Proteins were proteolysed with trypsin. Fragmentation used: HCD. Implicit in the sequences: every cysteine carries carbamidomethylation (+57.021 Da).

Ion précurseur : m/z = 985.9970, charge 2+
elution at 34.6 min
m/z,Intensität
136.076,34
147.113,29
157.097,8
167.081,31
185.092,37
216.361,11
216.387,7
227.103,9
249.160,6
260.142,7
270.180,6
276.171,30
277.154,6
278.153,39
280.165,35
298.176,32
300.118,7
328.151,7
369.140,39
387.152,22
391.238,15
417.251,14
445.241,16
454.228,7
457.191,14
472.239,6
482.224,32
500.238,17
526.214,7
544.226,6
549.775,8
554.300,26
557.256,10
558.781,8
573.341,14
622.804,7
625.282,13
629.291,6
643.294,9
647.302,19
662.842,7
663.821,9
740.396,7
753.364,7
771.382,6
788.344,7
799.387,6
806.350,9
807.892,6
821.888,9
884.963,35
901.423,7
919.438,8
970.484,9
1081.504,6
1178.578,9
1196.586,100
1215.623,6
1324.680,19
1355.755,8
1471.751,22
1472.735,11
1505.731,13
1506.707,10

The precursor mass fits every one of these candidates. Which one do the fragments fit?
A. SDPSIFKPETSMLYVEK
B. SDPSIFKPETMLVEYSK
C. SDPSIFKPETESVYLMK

C: SDPSIFKPETESVYLMK.

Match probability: 0.99
Fragment assignments: 147.113 y1 | 278.153 y2 | 391.238 y3 | 554.300 y4 | 740.396 y6 | 970.484 y8 | 1196.586 y10 | 1324.680 y11 | 662.842 y11²⁺ | 1471.751 y12 | 884.963 y15²⁺ | 300.118 b3 | 387.152 b4 | 500.238 b5 | 647.302 b6 | 260.142 y2-H2O | 1178.578 y10-H2O | 369.140 b4-H2O | 482.224 b5-H2O | 629.291 b6-H2O | 472.239 a5 | 157.097 int. PS-CO | 167.081 int. PS-H2O | 185.092 int. PS | 227.103 int. PE | 249.160 int. YL-CO | 276.171 int. FK | 277.154 int. YL | 280.165 int. PSI-H2O | 298.176 int. PSI | 328.151 int. PET | 445.241 int. PSIF | 457.191 int. PETE | 544.226 int. PETES | 573.341 int. PSIFK | 643.294 int. PETESV | 136.076 immonium Y